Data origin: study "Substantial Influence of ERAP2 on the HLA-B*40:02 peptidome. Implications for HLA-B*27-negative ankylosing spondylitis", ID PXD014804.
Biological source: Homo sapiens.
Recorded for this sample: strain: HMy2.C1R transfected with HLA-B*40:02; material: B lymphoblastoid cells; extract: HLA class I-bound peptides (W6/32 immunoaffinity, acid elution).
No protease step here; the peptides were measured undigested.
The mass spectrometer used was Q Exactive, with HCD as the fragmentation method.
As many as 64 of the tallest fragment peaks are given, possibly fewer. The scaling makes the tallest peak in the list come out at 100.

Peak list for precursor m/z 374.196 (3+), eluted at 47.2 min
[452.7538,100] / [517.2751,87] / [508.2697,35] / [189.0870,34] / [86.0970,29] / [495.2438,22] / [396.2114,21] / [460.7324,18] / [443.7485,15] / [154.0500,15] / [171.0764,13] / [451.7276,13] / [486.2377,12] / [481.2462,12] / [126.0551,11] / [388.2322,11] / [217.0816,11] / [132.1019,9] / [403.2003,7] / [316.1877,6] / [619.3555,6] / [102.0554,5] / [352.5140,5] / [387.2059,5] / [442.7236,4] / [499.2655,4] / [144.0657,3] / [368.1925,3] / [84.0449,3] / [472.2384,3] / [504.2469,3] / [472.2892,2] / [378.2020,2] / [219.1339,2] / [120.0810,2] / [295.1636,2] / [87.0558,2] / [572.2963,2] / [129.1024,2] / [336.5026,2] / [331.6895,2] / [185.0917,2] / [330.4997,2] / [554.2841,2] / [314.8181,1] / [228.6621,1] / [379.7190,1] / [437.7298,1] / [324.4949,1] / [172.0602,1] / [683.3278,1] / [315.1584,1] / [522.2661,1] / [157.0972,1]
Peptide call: SEERFRPSL
Probability correct: 99%
Intensity explained: 75%; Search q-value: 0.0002; Organism: Homo sapiens; Neutral mass: 1119.566 Da
Annotated peaks:
m/z 452.7538: y7^2
m/z 517.2751: y8^2
m/z 508.2697: y8-18^2
m/z 189.0870: a2
m/z 86.0970: imm(L/I)
m/z 495.2438: b8^2
m/z 443.7485: y7-18^2
m/z 451.7276: b7^2
m/z 486.2377: b8-18^2
m/z 388.2322: y6^2
m/z 217.0816: b2
m/z 132.1019: y1
m/z 403.2003: b6^2
m/z 316.1877: y3
m/z 619.3555: y5
m/z 102.0554: imm(E)
m/z 442.7236: b7-18^2
m/z 368.1925: prec-18^3
m/z 84.0449: imm(E-18)
m/z 472.2892: y4
m/z 219.1339: y2
m/z 120.0810: imm(F)
m/z 185.0917: internal PS
m/z 379.7190: y6-17^2
m/z 157.0972: internal PS-28